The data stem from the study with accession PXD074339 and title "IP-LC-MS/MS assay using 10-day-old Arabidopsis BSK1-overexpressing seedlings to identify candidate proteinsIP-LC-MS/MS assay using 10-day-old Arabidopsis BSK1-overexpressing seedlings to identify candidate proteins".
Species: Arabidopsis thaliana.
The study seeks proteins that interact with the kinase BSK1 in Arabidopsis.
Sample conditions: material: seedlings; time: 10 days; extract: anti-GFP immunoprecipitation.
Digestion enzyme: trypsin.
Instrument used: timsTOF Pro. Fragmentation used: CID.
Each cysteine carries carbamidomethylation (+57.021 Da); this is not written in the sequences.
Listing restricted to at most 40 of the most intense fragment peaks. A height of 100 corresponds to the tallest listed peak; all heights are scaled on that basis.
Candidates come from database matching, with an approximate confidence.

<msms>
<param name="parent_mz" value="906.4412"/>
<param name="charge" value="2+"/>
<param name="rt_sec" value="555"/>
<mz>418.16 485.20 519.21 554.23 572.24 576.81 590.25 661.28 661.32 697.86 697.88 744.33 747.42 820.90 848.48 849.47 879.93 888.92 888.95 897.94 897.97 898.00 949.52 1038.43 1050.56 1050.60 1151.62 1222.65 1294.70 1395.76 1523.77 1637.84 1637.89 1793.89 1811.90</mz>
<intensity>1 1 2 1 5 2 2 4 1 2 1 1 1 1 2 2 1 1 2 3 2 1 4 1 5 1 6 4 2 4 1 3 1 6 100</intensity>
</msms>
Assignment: SSGGETAATTTTNTASAKR
Assignment confidence: probable
PTMs: none
Molecular formula: C70H122N24O32
Theoretical neutral mass: 1810.8657 Da
Precursor error: +1.2 ppm
Bonds covered: 10 of 18
Neutral mass: 1810.868 Da
Order taken from the database: N13-R19
Assigned peaks: {"747.42": "y7", "848.48": "y8", "949.52": "y9", "1050.56": "y10", "1151.62": "y11", "1222.65": "y12", "697.86": "y14²⁺", "1523.77": "y15", "1637.84": "y17", "418.16": "b5", "519.21": "b6", "590.25": "b7", "661.28": "b8", "572.24": "b7-H2O", "744.33": "b9-H2O", "897.94": "prec-NH3²⁺", "1811.90": "prec"}